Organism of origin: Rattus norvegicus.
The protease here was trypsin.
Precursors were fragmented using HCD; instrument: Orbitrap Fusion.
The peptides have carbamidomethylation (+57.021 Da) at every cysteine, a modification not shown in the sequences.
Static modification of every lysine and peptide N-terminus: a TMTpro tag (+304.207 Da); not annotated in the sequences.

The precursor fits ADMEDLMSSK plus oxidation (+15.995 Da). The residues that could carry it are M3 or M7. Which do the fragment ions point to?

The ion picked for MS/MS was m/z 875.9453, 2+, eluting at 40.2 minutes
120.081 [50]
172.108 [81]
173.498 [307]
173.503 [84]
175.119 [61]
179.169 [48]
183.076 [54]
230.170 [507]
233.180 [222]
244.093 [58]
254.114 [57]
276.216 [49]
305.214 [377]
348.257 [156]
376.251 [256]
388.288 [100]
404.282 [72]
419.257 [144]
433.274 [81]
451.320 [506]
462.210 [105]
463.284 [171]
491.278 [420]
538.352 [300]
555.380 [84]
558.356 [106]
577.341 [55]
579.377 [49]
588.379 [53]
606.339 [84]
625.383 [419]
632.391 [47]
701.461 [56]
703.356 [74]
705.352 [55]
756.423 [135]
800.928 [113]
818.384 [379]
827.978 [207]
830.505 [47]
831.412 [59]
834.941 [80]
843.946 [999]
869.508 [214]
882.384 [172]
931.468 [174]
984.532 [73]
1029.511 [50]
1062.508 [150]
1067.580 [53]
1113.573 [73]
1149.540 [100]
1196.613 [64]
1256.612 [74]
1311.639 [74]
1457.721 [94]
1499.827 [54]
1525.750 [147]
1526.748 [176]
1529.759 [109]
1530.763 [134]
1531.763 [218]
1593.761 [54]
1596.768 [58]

ADM[+15.9949]EDLMSSK, with M3 as the site. Agreement with y4 at 756.423, y5 at 869.508 and b5 at 882.384 is found for M3 but not for M7.

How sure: very high, 99%
What each peak is:
305.21 intact tag
348.26 a1
376.25 b1
451.32 y1
463.28 a2
491.28 b2
538.35 y2
625.38 y3
703.36 b4-CH4SO
756.42 y4
818.38 b5-CH4SO
843.95 precursor-CH4SO^2
869.51 y5
882.38 b5
931.47 b6-CH4SO
984.53 y6
1062.51 b7-CH4SO
1113.57 y7
1149.54 b8-CH4SO
1196.61 y8-CH4SO
1311.64 y9-CH4SO